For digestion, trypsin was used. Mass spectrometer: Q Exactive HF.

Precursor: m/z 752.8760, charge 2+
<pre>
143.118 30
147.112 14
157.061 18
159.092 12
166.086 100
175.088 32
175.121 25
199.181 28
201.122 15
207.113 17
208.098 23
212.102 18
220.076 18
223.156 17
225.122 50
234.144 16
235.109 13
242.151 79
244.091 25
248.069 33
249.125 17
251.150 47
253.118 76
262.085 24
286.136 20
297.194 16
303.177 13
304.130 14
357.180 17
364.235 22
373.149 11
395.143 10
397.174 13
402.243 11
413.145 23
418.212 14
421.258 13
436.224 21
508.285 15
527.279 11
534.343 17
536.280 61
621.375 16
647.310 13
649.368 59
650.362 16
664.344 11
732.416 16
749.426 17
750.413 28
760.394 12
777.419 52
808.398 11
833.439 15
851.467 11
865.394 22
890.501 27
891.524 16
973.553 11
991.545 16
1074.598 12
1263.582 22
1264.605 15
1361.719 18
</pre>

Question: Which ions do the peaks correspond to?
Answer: 166.086 (y1 +F), 253.118 (y2 +S), 413.145 (y3 +C[+57.0215]), 865.394 (y7), 1263.582 (y11), 242.151 (b2 +LQ), 357.180 (b3 +D), 527.279 (b5 +GL), 777.419 (b7 +LH), 890.501 (b8 +I), 991.545 (b9 +T), 235.109 (y2-H2O), 395.143 (y3-H2O), 225.122 (b2-NH3), 397.174 (b4-NH3), 760.394 (b7-NH3), 973.553 (b9-H2O), 1074.598 (b10-H2O), 749.426 (a7), 286.136 (internal DGL)

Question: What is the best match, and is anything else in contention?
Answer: LQDGLLHITTC[+57.0215]SF - confident, 99%

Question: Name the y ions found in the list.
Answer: y1, y2, y3, y7 and y11.

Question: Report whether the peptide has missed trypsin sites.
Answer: No, none.